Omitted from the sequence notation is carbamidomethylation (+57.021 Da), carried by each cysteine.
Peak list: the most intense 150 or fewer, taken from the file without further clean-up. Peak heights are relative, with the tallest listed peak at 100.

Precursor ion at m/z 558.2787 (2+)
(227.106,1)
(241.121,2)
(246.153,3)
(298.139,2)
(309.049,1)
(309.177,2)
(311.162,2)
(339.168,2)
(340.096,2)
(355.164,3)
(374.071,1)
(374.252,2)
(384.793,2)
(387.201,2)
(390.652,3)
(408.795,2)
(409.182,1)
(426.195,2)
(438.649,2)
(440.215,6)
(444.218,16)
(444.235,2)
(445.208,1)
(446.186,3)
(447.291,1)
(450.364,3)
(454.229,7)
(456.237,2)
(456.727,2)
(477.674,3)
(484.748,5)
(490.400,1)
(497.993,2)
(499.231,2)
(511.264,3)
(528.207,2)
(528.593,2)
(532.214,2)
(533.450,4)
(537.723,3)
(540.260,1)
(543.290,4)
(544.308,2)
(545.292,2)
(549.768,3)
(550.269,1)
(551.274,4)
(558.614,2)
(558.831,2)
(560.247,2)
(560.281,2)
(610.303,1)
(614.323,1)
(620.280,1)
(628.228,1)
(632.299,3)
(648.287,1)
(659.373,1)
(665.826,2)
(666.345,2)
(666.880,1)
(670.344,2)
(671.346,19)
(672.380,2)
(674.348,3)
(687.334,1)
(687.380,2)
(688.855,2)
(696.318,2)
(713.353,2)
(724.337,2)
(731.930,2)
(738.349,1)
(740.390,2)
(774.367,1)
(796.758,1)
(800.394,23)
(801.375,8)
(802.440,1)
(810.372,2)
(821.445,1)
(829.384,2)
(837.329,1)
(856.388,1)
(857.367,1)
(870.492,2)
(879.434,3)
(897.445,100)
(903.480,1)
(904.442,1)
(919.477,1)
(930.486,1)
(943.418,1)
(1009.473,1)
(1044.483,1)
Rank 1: FAPEGAVPGDR, almost certain, 99%
Modified residues: none | Formula: C49H74N14O16 | Precursor mass error: +1.9 ppm | Intensity explained: 56% | Bond coverage: 7 of 10 | Organism: Brucella abortus | Observed mass: 1114.543 Da
Annotation: 298.139: int APE, 355.164: int APEG, 440.215: y9-H2O++, 444.218: y4, 445.208: b4, 454.229: int PEGAV, 484.748: y10++, 543.290: y5, 549.768: precursor-NH3++, 550.269: precursor-NH3++ 13C, 614.323: y6, 671.346: y7, 800.394: y8, 879.434: y9-H2O, 897.445: y9

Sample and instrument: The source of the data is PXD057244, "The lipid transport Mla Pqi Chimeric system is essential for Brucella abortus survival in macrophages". Source organism: Brucella abortus. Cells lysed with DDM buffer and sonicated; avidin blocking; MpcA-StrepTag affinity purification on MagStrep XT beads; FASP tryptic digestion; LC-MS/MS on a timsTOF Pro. The sample: material: cell lysate; extract: Strep-tag affinity pull-down of MpcA (MagStrep XT beads). For digestion, trypsin was used. Spectra were acquired on timsTOF Pro.